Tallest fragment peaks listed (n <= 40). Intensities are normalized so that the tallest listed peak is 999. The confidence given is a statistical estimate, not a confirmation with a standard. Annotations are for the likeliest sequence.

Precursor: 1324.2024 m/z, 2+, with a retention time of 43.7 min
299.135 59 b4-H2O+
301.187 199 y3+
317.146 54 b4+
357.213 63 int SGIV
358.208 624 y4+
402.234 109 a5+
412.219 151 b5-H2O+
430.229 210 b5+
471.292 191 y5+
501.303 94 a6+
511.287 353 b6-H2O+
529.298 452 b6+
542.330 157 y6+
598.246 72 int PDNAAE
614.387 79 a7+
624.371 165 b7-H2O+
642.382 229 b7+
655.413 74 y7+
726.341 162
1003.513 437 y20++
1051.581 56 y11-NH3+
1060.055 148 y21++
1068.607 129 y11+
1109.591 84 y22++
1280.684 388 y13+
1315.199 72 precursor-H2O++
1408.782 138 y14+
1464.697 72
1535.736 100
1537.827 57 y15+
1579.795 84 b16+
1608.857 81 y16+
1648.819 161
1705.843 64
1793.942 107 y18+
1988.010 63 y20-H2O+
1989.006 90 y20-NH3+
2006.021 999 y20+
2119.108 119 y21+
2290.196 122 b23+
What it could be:
* TASGIVIPDNAAEKPDQGEVLAIGPGK: 99%
Mods: none
Molecular formula: C115H191N31O40
Calculated monoisotopic mass: 2646.3865 Da
Share of listed intensity explained: 92%
Bonds covered: 15 of 26
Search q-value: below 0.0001
Protein match: Co-chaperonin GroES (groES, Q0KDR8)
Location: 21-47
Precursor neutral mass: 2646.390 Da
Order not shown by the fragments: T1-G4, P8-D9, N10-A11, P15-D16, Q17-V20, P25-K27

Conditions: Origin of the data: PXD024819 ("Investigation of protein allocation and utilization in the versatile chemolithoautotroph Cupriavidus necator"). The sample under study is from Cupriavidus necator H16. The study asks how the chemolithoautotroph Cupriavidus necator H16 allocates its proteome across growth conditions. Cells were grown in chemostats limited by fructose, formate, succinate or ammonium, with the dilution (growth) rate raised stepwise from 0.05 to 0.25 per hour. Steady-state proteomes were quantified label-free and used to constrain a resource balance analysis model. Sample details: strain: H16 (DSM 428); genome: GCA_000009285.2; material: whole cells; setting: chemostat steady state; medium: minimal medium, ammonium limitation (fructose carbon source); dilution rate: 0.20 per hour. The digestion used trypsin. Acquisition: HCD on Q Exactive HF.